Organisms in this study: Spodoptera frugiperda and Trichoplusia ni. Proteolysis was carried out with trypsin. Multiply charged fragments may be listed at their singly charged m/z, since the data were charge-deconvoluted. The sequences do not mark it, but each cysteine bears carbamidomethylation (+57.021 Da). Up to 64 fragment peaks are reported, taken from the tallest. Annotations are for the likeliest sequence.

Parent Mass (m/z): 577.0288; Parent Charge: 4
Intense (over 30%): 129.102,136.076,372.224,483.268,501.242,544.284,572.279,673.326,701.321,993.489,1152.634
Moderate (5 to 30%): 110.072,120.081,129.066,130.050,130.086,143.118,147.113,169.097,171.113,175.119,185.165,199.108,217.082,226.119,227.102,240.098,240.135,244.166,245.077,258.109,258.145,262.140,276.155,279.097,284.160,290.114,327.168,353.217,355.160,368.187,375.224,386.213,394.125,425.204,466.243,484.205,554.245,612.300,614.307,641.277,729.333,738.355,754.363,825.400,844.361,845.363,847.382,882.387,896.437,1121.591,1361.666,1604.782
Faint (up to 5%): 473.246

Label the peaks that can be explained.
129.102 y1-18, 130.086 y1-17, 136.076 Y immonium, 147.113 y1, 240.098 internal-GAE-18, 240.135 internal-PAA, 258.109 internal-GAE, 262.140 y2, 353.217 internal-PAAL, 355.160 internal-PEQ, 425.204 y3, 473.246 a5, 484.205 internal-EPEQ, 501.242 b5, 544.284 a6, 554.245 y4, 572.279 b6, 612.300 internal-PEQEK, 641.277 y5, 673.326 a7, 701.321 b7, 754.363 y6, 825.400 y7, 896.437 y8, 993.489 y9, 1121.591 y10, 1361.666 y12-17, 1604.782 y14

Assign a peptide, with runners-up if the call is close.
RGETGAEPEQEKPAALSEYDK (near certain)

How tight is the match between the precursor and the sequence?
Using the theoretical m/z of 577.0290, one obtains an error of -0.4 ppm.

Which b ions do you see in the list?
b5, b6 and b7.

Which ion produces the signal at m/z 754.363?
Peak at m/z 754.363, assigned y6: the last 6 residues (LSEYDK), charge 1+.

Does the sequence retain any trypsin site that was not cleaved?
1 in total, after R1.